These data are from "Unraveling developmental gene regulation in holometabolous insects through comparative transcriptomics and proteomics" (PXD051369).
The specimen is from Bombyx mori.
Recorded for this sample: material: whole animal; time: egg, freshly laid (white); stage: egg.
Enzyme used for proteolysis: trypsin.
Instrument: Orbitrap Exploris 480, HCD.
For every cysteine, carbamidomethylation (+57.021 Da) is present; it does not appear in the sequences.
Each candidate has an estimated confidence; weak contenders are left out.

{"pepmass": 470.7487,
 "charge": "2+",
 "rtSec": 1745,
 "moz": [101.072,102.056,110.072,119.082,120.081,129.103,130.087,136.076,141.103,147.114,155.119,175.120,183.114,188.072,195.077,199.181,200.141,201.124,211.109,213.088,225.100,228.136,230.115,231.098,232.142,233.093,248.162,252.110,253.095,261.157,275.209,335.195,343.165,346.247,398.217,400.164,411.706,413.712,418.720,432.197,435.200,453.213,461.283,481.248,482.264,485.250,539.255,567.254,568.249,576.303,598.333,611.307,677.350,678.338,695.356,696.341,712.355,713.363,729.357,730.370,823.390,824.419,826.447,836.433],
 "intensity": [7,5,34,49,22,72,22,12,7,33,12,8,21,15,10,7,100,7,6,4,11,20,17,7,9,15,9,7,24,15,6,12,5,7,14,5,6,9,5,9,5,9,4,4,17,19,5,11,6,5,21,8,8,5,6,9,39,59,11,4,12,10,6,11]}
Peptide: NLDLSHNK
Probability: 99%
Formula: C39H65N13O14
Theoretical neutral mass: 939.4774 Da
Error: +5.8 ppm
Residues the ladder does not order: none
Fragment ions: {"200.141": "a2", "129.103": "y1-H2O", "713.363": "y6", "110.072": "immonium H", "147.114": "y1", "130.087": "y1-NH3", "598.333": "y5", "228.136": "b2", "485.250": "y4", "261.157": "y2", "398.217": "y3", "696.341": "y6-NH3", "453.213": "int(DLSH)", "826.447": "y7", "211.109": "b2-NH3", "695.356": "y6-H2O", "343.165": "b3"}
Apparently also in the isolation window: TQTEFSTK, 2+, precursor 471.23. Ions: b2 230.115, y2 248.162, y3 335.195, y4 482.264, y5 611.307, y6 712.355